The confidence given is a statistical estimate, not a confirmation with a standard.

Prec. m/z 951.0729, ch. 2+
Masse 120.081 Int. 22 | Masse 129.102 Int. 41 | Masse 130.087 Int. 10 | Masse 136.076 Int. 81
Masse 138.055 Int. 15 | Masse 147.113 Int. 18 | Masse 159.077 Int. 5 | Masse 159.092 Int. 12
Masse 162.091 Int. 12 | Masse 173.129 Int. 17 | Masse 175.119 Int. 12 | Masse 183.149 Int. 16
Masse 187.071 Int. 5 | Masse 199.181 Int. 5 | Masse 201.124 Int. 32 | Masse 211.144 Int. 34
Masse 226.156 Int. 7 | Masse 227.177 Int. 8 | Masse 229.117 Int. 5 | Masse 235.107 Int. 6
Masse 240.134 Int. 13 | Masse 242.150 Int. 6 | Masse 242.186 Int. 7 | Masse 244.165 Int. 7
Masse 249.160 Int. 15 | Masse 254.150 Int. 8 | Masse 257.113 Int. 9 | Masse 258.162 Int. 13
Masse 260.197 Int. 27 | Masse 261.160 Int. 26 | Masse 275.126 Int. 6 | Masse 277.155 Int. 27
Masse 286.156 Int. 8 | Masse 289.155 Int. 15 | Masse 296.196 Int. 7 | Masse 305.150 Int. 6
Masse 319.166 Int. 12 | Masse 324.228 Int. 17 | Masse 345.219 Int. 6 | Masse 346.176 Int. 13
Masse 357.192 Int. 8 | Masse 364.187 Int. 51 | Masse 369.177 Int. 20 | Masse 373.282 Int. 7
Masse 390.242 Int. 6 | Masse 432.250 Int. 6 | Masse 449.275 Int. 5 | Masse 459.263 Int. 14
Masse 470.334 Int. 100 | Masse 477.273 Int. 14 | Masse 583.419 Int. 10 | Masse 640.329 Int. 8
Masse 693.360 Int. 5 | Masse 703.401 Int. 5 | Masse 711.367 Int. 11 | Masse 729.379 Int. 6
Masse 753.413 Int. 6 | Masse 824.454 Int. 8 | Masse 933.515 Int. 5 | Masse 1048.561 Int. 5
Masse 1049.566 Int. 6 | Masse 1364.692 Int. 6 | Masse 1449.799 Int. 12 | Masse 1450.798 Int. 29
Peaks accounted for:
  129.102 y1-H2O
  130.087 y1-NH3
  136.076 immonium Y
  147.113 y1
  159.077 int(GT)
  173.129 a2
  183.149 int(IP-CO)
  199.181 int(LL-CO)
  201.124 b2
  211.144 int(IP)
  227.177 int(LL)
  229.117 int(DL)
  242.150 int(LAG)
  242.186 y2-H2O
  249.160 int(LY-CO)
  260.197 y2
  277.155 int(LY)
  324.228 int(LIP)
  346.176 b3-H2O
  364.187 b3
  373.282 y3
  390.242 int(LYL)
  449.275 a4
  459.263 b4-H2O
  470.334 y4
  477.273 b4
  583.419 y5
Proposed peptide: SLYLLAGTGTDLLIPLLK
Conf.: 90%
Chemical formula: C90H153N19O25
Monoisotopic mass: 1900.1285 Da
Intensity explained: 61%
Bonds covered: 8 of 17
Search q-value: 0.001
From protein: UDP-N-acetylmuramoylalanine--D-glutamate ligase (murD, Q73QS3)
Residues whose order the peaks leave open: S1-L2, L5-L13

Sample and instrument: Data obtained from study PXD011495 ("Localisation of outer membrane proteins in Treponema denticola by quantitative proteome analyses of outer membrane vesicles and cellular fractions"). The sample analysed here came from Treponema denticola ATCC 35405. Recorded for this sample: strain: ATCC 35405. Protease for the digest: trypsin. Acquisition: HCD on Q Exactive.